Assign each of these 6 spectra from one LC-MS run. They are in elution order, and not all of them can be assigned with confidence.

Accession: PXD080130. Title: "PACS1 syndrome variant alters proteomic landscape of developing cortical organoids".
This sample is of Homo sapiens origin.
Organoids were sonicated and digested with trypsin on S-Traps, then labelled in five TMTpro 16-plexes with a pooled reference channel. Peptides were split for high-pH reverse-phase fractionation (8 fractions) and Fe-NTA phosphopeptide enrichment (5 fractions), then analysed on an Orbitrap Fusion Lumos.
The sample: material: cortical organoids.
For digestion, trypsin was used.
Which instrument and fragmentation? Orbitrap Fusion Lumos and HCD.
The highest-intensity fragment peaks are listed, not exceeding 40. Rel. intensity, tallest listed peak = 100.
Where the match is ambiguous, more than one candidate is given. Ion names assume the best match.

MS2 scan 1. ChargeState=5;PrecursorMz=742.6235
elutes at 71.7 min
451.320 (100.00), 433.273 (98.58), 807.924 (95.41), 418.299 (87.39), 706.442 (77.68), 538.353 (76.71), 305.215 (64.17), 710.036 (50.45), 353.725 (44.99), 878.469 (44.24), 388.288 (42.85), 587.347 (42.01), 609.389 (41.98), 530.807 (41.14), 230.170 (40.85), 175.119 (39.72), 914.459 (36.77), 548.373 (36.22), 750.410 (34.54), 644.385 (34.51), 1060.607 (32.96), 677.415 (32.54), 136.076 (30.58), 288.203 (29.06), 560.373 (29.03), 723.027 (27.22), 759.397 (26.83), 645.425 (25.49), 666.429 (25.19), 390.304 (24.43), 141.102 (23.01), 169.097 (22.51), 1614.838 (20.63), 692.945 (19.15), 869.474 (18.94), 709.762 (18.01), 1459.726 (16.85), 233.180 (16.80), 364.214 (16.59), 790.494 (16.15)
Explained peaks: no ion series assigned
Ranking: unknown

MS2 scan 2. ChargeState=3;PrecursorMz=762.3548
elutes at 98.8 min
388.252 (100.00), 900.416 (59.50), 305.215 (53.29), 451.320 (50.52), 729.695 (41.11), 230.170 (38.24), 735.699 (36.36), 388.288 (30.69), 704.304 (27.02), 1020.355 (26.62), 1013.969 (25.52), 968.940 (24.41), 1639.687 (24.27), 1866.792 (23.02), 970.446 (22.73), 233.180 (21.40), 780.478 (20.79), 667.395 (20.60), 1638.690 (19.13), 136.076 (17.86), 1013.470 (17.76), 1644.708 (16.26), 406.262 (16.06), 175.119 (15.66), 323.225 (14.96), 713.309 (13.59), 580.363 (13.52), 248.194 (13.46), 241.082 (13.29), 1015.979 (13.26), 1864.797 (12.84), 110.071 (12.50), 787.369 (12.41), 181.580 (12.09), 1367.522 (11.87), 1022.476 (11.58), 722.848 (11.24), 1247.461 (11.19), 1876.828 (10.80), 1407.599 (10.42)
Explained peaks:
mz,ion
110.071,immonium H
305.215,cleaved tag
451.320,y1
580.363,y2
704.304,b9-H2O++
713.309,b9++
729.695,precursor-H3PO4+++
900.416,y12++
1407.599,b9-H2O
Ranking:
1. [TMTpro]-T[Phospho]PHGRDFDDS[Phospho]LEK[TMTpro] (moderate)

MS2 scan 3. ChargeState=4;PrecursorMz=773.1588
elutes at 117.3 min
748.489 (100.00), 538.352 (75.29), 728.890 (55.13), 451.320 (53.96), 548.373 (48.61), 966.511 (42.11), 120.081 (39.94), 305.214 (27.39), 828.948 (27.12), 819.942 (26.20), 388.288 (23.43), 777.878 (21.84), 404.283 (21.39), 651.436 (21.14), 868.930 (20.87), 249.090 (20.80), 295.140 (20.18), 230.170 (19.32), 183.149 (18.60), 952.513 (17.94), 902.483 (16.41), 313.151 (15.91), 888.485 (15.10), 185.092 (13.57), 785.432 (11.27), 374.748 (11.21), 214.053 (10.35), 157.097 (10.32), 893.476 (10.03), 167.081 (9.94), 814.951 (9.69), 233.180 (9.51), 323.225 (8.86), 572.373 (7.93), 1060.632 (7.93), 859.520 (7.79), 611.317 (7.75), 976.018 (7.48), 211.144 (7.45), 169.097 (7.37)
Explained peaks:
mz,ion
120.081,immonium F
157.097,int(PS-CO)
167.081,int(PS-H2O)
183.149,int(PL-CO)
185.092,int(PS)
211.144,int(PL)
295.140,int(QPS-H2O)
305.214,cleaved tag
313.151,int(QPS)
374.748,y4++
404.283,b1
451.320,y1
538.352,y2
572.373,b3-H3PO4
651.436,y3
728.890,b12-H3PO4++
748.489,y4
777.878,b12++
785.432,b13-H3PO4++
828.948,b14-H3PO4++
859.520,y5-NH3
868.930,b14-H2O++
902.483,b7-H3PO4
966.511,b16-H3PO4++
1060.632,y7
Ranking:
1. [TMTpro]-VVS[Phospho]SEGGRPSVDLSFQPSQPLSK[TMTpro] (moderate)
2. [TMTpro]-VVSS[Phospho]EGGRPSVDLSFQPSQPLSK[TMTpro] (very weak)
3. [TMTpro]-VVSSEGGRPS[Phospho]VDLSFQPSQPLSK[TMTpro] (very weak)
Species: Homo sapiens

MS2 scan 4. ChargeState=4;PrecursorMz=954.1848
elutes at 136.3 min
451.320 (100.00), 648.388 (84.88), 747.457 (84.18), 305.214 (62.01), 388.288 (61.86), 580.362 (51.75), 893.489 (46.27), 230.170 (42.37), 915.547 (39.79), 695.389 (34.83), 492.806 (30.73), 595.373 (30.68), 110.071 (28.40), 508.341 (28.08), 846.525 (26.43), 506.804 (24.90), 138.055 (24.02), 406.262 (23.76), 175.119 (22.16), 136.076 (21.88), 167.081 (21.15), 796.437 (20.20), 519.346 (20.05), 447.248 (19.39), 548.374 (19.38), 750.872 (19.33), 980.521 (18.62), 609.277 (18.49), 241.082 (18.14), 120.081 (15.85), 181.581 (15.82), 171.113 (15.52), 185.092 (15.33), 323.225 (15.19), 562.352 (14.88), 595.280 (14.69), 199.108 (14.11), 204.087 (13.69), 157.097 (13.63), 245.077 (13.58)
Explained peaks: no ion series assigned
Ranking: no confident match

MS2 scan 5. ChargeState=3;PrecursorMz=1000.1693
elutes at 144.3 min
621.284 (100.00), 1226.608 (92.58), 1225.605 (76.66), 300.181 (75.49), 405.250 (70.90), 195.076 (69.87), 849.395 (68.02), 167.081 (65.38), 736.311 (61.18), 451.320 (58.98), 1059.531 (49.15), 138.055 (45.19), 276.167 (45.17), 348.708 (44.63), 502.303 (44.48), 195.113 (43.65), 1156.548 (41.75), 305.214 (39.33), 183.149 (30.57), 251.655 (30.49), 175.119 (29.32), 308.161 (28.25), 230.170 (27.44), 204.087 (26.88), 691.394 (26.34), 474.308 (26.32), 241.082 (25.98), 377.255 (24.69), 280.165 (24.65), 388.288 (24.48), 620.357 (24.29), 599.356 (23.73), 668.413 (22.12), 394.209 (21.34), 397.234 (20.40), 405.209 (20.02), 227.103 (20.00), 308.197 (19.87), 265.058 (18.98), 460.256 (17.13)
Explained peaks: no ion series assigned
Ranking: no reliable match

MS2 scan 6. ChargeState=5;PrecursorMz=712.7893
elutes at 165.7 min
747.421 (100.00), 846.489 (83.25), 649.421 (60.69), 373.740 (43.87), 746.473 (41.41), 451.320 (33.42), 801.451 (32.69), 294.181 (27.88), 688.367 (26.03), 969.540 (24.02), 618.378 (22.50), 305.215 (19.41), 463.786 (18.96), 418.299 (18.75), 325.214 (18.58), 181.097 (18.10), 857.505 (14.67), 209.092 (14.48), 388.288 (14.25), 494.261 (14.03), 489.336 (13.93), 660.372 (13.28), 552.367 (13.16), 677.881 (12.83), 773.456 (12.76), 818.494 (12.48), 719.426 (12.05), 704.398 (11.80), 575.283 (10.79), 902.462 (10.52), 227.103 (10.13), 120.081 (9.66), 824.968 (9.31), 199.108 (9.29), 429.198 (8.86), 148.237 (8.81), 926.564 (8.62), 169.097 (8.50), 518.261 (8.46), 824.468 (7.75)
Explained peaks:
mz,ion
169.097,int(PA)
181.097,int(TP-H2O)
199.108,int(TP)
209.092,int(PE-H2O)
227.103,int(PE)
294.181,int(VPP)
305.215,cleaved tag
325.214,y3++
373.740,y4++
418.299,b1
429.198,int(AEEV)
451.320,y1
463.786,y6-H3PO4++
489.336,b2
494.261,int(PPEGL)
518.261,int(PPPPE)
552.367,y2
575.283,int(PPPPEG)
618.378,b3
649.421,y3
677.881,y10-H3PO4++
719.426,a4
746.473,y4
747.421,b4
818.494,a5
824.468,y13-H3PO4++
824.968,y13-H3PO4++ 13C
846.489,b5
926.564,y6-H3PO4
Ranking:
1. [TMTpro]-LAEEVPPPPEGLIPAPPVPETTPT[Phospho]PPTK[TMTpro] (moderate)
2. [TMTpro]-LAEEVPPPPEGLIPAPPVPETT[Phospho]PTPPTK[TMTpro] (very weak)
Species: Homo sapiens